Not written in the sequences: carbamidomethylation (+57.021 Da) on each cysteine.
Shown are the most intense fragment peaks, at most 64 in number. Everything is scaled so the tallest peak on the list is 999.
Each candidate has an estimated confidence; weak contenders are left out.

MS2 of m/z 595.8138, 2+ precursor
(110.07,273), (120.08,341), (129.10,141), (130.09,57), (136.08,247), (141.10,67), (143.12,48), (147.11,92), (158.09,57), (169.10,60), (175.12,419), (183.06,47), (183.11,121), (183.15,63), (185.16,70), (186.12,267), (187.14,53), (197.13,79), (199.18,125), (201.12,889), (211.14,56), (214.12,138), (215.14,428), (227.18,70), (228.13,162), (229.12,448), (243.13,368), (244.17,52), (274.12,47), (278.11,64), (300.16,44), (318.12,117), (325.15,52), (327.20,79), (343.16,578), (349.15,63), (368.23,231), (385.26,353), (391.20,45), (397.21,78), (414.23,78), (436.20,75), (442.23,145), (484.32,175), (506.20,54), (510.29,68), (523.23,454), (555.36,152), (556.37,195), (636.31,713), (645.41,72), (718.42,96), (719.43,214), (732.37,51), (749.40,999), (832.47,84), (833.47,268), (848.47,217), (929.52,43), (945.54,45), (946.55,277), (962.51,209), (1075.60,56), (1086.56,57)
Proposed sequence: DLNVLLSTCR
Probability correct: 0.99
Modifications: only the fixed ones
Error: +0.5 ppm
Intensity explained: 55%
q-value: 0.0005
Order not fixed by the main ion series: T8-C9
Peak assignments: 175.12 is y1, 436.20 is y3, 523.23 is y4, 636.31 is y5, 749.40 is y6, 848.47 is y7, 962.51 is y8, 1075.60 is y9, 229.12 is b2, 343.16 is b3, 442.23 is b4, 158.09 is y1-NH3, 318.12 is y2-NH3, 506.20 is y4-NH3, 732.37 is y6-NH3, 325.15 is b3-H2O, 201.12 is a2, 414.23 is a4, 186.12 is int. NV-CO, 199.18 is int. LL-CO, 214.12 is int. NV, 227.18 is int. LL, 228.13 is int. LN, 327.20 is int. LNV

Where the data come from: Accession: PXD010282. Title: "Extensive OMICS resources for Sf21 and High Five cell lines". Species in the dataset: Spodoptera frugiperda and Trichoplusia ni. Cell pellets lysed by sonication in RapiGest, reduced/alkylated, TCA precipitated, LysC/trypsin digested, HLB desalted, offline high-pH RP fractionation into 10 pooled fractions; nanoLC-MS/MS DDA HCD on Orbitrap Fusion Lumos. Experimental condition: strain: Sf21; material: cells; extract: tryptic peptides, high pH reversed-phase prefractionated; method: MaxQuant Andromeda peak list, HCD FTMS. Enzymatic digestion was performed using trypsin. Where isotope peaks gave a fragment's charge, it was converted to its singly charged m/z.